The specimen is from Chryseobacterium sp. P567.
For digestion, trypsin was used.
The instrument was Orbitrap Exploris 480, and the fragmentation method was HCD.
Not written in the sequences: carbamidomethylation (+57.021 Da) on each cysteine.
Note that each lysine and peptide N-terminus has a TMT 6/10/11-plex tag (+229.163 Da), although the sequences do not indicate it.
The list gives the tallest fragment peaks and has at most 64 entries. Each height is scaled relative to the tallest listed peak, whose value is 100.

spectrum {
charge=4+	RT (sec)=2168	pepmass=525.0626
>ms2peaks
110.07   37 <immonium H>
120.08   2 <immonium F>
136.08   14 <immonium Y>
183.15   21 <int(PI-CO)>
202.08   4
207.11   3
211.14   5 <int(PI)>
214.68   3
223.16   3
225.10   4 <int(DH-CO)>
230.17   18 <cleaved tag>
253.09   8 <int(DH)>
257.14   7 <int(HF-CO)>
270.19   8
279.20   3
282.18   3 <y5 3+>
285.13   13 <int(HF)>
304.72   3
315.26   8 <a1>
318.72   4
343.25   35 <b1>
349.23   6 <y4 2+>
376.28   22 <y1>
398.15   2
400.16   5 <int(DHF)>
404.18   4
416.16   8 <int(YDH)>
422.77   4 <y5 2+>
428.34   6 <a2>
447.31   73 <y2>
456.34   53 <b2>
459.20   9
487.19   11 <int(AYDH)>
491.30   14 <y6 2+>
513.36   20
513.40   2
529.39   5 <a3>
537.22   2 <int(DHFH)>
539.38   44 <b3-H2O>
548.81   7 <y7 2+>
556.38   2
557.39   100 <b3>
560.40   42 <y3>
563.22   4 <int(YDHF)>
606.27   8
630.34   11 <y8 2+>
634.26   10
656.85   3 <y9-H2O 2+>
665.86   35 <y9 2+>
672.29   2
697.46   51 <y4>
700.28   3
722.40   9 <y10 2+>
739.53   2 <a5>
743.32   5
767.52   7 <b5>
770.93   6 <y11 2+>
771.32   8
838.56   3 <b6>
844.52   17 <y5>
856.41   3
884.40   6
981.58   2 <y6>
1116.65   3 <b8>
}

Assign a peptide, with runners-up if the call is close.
{"LITPIAYDHFHIAK": "99%"}

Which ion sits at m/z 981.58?
m/z 981.58 represents y6, namely the last 6 residues (HFHIAK), charge 1+.

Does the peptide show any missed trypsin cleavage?
There are none.

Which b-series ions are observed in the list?
b1, b2, b3, b5, b6 and b8.